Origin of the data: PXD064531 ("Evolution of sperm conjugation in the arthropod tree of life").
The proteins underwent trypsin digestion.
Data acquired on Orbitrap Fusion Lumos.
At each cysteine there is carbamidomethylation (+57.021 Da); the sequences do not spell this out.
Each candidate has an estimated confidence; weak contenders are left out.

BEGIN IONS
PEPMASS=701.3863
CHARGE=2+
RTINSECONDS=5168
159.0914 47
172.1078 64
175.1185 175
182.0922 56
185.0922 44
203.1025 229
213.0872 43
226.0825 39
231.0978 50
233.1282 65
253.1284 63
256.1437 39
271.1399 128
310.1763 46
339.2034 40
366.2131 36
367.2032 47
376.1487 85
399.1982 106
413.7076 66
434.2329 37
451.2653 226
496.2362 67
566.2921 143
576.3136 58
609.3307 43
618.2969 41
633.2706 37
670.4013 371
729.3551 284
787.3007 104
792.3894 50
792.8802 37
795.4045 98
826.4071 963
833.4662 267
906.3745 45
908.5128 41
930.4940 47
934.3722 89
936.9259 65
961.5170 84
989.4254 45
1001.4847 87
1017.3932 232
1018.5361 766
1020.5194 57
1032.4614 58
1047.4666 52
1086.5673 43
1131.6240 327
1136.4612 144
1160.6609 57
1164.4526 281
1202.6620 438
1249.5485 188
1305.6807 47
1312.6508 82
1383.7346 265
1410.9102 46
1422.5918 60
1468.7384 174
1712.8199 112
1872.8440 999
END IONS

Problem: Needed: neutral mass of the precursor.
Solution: 1400.758 Da. Working: subtract the proton mass 1.00728 from the m/z, then multiply by 2.

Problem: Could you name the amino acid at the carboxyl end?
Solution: R, that is, arginine.

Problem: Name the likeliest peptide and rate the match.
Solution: QAALGQYPWIVR
Match probability: 99%

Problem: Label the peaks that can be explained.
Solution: 159.0914 imm(W), 172.1078 a2, 175.1185 y1, 182.0922 b2-18, 253.1284 b3-18, 271.1399 b3, 366.2131 b4-18, 367.2032 b4-17, 670.4013 y5, 833.4662 y6, 961.5170 y7, 1018.5361 y8, 1131.6240 y9, 1202.6620 y10

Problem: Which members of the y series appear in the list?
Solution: y1, y5, y6, y7, y8, y9 and y10.

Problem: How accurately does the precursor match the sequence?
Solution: The computed m/z is 701.3855; the error is therefore +1.1 ppm.